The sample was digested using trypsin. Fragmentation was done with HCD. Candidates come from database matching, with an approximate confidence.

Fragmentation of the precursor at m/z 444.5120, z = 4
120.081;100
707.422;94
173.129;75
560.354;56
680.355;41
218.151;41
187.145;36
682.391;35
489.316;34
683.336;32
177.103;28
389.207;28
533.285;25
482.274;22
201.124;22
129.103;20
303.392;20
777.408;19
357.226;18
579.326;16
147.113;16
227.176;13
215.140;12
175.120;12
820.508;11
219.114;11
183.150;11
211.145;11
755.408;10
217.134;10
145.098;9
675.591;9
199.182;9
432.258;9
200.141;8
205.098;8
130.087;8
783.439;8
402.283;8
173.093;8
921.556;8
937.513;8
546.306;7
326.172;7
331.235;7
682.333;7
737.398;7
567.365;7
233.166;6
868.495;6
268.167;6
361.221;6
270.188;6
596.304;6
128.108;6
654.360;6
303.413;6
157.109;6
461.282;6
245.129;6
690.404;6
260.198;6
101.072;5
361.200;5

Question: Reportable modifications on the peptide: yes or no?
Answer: Negative.

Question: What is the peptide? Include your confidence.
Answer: SIRPLDTATIFASVRK
Confidence: 99%

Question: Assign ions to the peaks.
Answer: 120.081 = F immonium, 129.103 = y1-H2O, 130.087 = y1-NH3, 145.098 = TA-CO internal, 147.113 = y1, 173.093 = TA internal, 173.129 = a2, 183.150 = PL-CO internal, 187.145 = TI-CO internal, 201.124 = b2, 211.145 = PL internal, 215.140 = TI internal, 219.114 = FA internal, 326.172 = PLD internal, 357.226 = b3, 402.283 = y3, 461.282 = y8++, 482.274 = RPLD internal, 489.316 = y4, 560.354 = y5, 567.365 = b5, 682.391 = b6, 707.422 = y6, 783.439 = b7, 820.508 = y7, 921.556 = y8, 937.513 = b9-H2O

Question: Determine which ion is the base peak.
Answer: Peak at m/z 120.081, assigned F immonium: the immonium ion of phenylalanine.

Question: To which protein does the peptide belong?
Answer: Pyruvate dehydrogenase E1 component subunit beta, mitochondrial (Pdhb, Q7K5K3), residues 266 to 281.